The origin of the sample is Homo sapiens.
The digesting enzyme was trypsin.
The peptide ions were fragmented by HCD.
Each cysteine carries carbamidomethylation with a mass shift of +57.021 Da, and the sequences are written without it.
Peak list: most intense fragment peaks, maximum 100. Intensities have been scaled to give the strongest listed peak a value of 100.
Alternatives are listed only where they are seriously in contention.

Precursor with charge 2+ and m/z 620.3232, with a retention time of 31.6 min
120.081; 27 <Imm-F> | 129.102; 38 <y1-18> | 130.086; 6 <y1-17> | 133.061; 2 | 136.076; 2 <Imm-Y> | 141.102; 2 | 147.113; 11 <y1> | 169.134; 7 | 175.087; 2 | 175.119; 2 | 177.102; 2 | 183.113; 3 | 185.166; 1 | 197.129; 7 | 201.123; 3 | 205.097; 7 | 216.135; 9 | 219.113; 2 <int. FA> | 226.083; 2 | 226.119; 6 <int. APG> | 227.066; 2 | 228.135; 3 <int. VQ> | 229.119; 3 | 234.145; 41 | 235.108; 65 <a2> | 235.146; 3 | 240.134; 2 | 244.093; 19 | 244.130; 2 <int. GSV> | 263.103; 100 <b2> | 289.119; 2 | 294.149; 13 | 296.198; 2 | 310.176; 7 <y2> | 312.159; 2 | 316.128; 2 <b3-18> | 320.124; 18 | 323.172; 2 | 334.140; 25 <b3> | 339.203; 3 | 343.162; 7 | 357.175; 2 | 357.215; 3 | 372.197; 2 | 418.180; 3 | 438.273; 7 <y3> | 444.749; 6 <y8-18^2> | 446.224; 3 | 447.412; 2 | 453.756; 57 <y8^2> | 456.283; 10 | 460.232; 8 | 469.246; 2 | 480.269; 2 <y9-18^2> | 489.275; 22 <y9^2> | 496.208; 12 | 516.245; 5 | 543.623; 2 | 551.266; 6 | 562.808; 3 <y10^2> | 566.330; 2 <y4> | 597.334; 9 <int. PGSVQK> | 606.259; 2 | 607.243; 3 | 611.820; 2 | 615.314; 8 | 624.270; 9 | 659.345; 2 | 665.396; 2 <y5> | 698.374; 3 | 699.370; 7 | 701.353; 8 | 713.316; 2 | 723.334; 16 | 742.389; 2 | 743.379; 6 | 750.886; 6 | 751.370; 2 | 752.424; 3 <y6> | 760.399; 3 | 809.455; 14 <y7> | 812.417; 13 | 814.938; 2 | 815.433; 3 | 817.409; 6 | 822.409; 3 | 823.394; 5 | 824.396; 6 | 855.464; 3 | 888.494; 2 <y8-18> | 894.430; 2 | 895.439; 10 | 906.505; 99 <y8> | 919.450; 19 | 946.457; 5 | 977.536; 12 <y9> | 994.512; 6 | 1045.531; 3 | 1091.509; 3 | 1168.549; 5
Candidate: DFAPGSVQKYK (confidence 0.99)
Modified residues: none; Calculated monoisotopic mass: 1238.6295 Da; Share of listed intensity explained: 57%; Taxon: Homo sapiens; Order not fixed by the main ion series: none